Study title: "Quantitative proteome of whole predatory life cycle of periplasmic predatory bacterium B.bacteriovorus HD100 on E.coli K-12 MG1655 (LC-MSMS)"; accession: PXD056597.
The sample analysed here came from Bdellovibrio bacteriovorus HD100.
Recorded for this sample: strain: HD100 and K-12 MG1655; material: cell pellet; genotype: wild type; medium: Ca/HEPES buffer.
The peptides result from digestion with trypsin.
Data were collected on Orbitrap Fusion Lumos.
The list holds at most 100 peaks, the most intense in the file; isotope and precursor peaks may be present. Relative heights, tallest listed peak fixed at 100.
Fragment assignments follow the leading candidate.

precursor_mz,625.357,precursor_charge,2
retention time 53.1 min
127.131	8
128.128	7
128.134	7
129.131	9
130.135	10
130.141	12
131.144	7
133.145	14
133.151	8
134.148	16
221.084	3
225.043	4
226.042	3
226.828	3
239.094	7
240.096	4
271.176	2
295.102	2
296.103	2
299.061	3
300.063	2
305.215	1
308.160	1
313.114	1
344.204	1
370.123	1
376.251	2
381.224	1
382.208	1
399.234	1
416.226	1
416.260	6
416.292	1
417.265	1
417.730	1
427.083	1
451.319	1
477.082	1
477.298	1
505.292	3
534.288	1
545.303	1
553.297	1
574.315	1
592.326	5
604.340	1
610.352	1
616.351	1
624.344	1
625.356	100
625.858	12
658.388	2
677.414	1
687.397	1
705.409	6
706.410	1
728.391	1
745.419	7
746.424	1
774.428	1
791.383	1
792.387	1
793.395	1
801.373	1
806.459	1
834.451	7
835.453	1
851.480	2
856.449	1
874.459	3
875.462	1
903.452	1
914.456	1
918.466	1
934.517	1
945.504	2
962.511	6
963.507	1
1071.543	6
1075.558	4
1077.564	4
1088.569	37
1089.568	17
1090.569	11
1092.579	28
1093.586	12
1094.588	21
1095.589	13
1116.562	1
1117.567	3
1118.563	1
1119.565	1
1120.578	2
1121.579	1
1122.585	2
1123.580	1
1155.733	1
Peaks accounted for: tag reporter at 127.131, tag reporter at 128.128, tag reporter at 128.134, tag reporter at 129.131, tag reporter at 130.135, tag reporter at 130.141, tag reporter at 131.144, tag reporter at 133.145, tag reporter at 133.151, tag reporter at 134.148, y2-NH3+ at 271.176, whole tag at 305.215, b1+ at 376.251, y3-NH3+ at 399.234, y3+ at 416.260, y3+ 13C at 417.265, a2+ at 477.298, b2+ at 505.292, y4+ at 545.303, b3-H2O+ at 574.315, b3+ at 592.326, p-H2O++ at 616.351, p++ at 625.356, p++ 13C at 625.858, y5+ at 658.388, a4+ at 677.414, b4-H2O+ at 687.397, b4+ at 705.409, b4+ 13C at 706.410, y6-NH3+ at 728.391, y6+ at 745.419, y6+ 13C at 746.424, a5+ at 806.459, b5+ at 834.451, b5+ 13C at 835.453, y7-H2O+ at 856.449, y7+ at 874.459, y7+ 13C at 875.462, a6+ at 934.517, b6+ at 962.511, b6+ 13C at 963.507
Best hit: [TMTpro]-AESLEQLR [0.99]
Chemical formula: C47[13C]7H93N13[15N]2O18
Calculated mass: 1248.6999 Da
Intensity explained: 56%
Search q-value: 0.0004
Species: Bdellovibrio bacteriovorus
Precursor neutral mass: 1248.699 Da